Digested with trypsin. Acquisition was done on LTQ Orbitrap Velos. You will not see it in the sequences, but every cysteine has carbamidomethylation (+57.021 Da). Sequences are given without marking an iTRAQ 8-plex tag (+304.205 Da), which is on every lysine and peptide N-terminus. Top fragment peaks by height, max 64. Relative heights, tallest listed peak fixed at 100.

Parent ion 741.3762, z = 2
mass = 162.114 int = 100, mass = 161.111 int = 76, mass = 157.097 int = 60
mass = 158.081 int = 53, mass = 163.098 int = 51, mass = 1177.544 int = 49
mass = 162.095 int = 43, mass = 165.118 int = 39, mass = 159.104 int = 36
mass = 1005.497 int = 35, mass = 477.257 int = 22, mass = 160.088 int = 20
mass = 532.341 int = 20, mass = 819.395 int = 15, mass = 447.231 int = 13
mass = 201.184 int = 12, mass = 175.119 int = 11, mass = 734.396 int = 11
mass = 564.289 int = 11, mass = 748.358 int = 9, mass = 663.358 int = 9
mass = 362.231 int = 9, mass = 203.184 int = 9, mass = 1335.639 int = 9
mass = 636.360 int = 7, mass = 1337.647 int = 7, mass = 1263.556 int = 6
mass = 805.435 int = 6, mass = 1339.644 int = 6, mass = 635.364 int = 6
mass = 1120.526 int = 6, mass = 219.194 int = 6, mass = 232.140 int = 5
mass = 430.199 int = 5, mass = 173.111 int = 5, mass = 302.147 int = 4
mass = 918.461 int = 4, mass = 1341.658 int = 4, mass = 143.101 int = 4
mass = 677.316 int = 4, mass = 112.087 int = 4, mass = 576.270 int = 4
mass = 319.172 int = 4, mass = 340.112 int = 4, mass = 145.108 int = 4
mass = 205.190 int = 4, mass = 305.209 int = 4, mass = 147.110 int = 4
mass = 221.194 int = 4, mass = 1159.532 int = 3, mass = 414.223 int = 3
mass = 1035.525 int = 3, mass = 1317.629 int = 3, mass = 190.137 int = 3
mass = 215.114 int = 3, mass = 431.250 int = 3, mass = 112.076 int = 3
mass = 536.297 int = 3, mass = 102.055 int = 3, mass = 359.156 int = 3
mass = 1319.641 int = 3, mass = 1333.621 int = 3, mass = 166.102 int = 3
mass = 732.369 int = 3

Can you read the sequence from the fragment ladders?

Precursor neutral mass is 1480.738 Da (m/z 741.3762, charge state 2+).

The y series goes from the C-terminus, and its starting value is water plus a proton (19.018):
y1 175.119: +156.101 = R
y2 232.140: +57.021 = G
y3 319.172: +87.032 = S
y4 447.231: +128.059 = Q
y5 576.270: +129.039 = E
y6 677.316: +101.046 = T
y7 748.358: +71.042 = A
y8 819.395: +71.037 = A
y9 918.461: +99.066 = V
y10 1005.497: +87.036 = S
y11 1120.526: +115.029 = D
What is left from the last y ion to MH+: 361.22 = G with the terminal +304.21

b series (read from the N-terminus; start 1.007, a proton):
b1 362.231: +361.224 = G with the terminal +304.21
b2 477.257: +115.026 = D
b3 564.289: +87.032 = S
b4 663.358: +99.069 = V
b5 734.396: +71.038 = A
b6 805.435: +71.039 = A
b8 1035.525: +230.090 = a gap that fits E + T, or M + V (order open)

Match: GDSVAATEQSGR, calculated mass 1480.742 Da.

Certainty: confident
Matched peaks:
y1 175.119
y2 232.140
y3 319.172
y4 447.231
y5 576.270
y6 677.316
y7 748.358
y8 819.395
y9 918.461
y10 1005.497
y11 1120.526
b1 362.231
b2 477.257
b3 564.289
b4 663.358
b5 734.396
b6 805.435
b8 1035.525
y2-NH3 215.114
y3-NH3 302.147
y4-NH3 430.199
a3 536.297
a4 635.364
prec-H2O^2 732.369
TEQ internal 359.156
imm E 102.055
imm R-NH3 112.087